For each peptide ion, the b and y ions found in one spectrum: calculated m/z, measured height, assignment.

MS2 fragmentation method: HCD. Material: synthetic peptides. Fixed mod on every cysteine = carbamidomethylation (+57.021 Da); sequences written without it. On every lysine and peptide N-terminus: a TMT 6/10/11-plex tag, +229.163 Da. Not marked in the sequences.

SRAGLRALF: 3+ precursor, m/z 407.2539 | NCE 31
  166.086  1000 (y1)
  237.155  325 (b2++)
  272.674  25 (b3++)
  279.170  100 (y2)
  301.185  75 (b4++)
  317.202  100 (b1)
  357.727  200 (b5++)
  435.777  100 (b6++)
  452.280  75 (y8++)
  506.309  175 (y4)
  527.838  50 (b8++)
  619.393  100 (y5)
  676.414  400 (y6)
  714.446  50 (b5)
  747.451  425 (y7)

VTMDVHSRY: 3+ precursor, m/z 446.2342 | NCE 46
  182.081  40 (y1)
  281.640  220 (y4++)
  329.239  940 (b1)
  338.182  110 (y2)
  425.214  770 (y3)
  430.286  1000 (b2)
  561.327  210 (b3)
  562.273  340 (y4)
  661.342  110 (y5)
  676.354  690 (b4)
  775.422  20 (b5)
  776.369  40 (y6)
  907.409  20 (y7)

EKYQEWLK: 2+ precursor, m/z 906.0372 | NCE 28
  359.213  170 (b1)
  376.276  1000 (y1)
  489.360  400 (y2)
  504.300  40 (b4++)
  568.821  220 (b5++)
  661.861  180 (b6++)
  675.439  500 (y3)
  716.471  350 (b2)
  718.403  120 (b7++)
  726.934  370 (y7++)
  804.482  240 (y4)
  879.534  260 (b3)
  932.540  170 (y5)
  1007.593  330 (b4)
  1095.604  260 (y6)
  1136.635  730 (b5)
  1322.714  480 (b6)
  1435.799  430 (b7)
  1452.861  160 (y7)

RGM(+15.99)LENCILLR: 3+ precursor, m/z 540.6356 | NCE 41
  175.119  1000 (y1)
  193.639  70 (b1++)
  222.150  80 (b2++)
  288.203  200 (y2)
  295.668  30 (b3++)
  337.705  10 (y5++)
  352.210  10 (b4++)
  386.271  30 (b1)
  401.287  540 (y3)
  416.731  50 (b5++)
  443.293  20 (b2)
  473.753  120 (b6++)
  514.371  320 (y4)
  553.768  230 (b7++)
  610.310  50 (b8++)
  674.402  310 (y5)
  703.412  100 (b4)
  788.445  400 (y6)
  917.487  180 (y7)
  946.498  10 (b6)
  1030.571  80 (y8)
  1106.528  20 (b7)

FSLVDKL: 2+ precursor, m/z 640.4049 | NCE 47
  377.239  680 (b1)
  464.271  1000 (b2)
  489.360  730 (y2)
  577.355  530 (b3)
  604.387  200 (y3)
  676.423  140 (b4)
  703.455  120 (y4)
  791.450  310 (b5)
  816.539  40 (y5)
  903.571  60 (y6)

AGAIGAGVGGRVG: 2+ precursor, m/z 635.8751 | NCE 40
  175.108  140 (y2)
  301.207  630 (b1)
  358.229  230 (b2)
  388.230  80 (y4)
  429.266  810 (b3)
  445.252  120 (y5)
  542.350  420 (b4)
  544.320  60 (y6)
  548.825  430 (b11++)
  598.359  70 (b12++)
  599.371  520 (b5)
  601.342  180 (y7)
  670.409  330 (b6)
  672.379  140 (y8)
  727.430  1000 (b7)
  729.400  430 (y9)
  826.498  240 (b8)
  842.484  170 (y10)
  883.520  100 (b9)
  913.521  90 (y11)
  940.541  120 (b10)
  970.543  490 (y12)

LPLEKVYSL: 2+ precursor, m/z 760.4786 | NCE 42
  219.134  30 (y2)
  343.254  1000 (b1)
  440.307  60 (b2)
  520.349  170 (b5++)
  553.391  80 (b3)
  569.884  120 (b6++)
  651.415  50 (b7++)
  682.434  140 (b4)
  694.931  30 (b8++)
  838.524  120 (y5)
  967.566  90 (y6)
  1080.650  40 (y7)
  1177.703  340 (y8)

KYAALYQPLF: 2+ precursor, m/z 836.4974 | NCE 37
  166.086  30 (y1)
  279.170  190 (y2)
  376.223  200 (y3)
  503.328  1000 (b5++)
  584.860  700 (b6++)
  587.428  240 (b1)
  648.889  860 (b7++)
  697.416  10 (b8++)
  750.491  140 (b2)
  753.958  10 (b9++)
  821.529  230 (b3)
  892.566  450 (b4)
  1005.650  430 (b5)
  1168.713  300 (b6)
  1296.772  210 (b7)

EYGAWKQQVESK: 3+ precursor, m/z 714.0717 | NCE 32
  359.213  667 (b1)
  463.308  333 (y2)
  592.350  667 (y3)
  597.340  667 (b6++)
  661.369  667 (b7++)
  691.419  333 (y4)
  725.398  667 (b8++)
  774.932  333 (b9++)
  809.969  333 (y10++)
  839.454  667 (b10++)
  891.501  1000 (y11++)
  947.536  333 (y6)